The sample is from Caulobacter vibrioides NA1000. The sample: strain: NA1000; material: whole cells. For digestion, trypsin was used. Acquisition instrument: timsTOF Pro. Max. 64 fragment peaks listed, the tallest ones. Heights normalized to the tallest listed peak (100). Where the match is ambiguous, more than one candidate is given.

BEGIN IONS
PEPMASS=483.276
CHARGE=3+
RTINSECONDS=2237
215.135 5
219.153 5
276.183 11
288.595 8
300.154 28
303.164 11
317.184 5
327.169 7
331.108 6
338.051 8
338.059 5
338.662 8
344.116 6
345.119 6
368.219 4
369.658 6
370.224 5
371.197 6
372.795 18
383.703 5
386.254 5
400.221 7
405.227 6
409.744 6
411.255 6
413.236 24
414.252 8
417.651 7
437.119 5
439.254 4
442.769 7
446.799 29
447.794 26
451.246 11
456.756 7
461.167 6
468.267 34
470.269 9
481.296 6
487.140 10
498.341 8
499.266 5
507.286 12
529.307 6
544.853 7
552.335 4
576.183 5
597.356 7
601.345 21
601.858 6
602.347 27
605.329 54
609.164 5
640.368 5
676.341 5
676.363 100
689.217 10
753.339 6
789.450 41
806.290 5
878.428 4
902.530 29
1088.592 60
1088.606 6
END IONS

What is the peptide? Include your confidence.
FVIGELLAHGHVR - 99%

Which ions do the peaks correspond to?
a2 = 219.153; internal IGE = 300.154; y5²⁺ = 303.164; internal IGEL = 413.236; y4-NH3 = 451.246; y4 = 468.267; y9-H2O²⁺ = 507.286; y11²⁺ = 601.345; y5 = 605.329; y6 = 676.363; y7 = 789.450; y8 = 902.530; y10 = 1088.592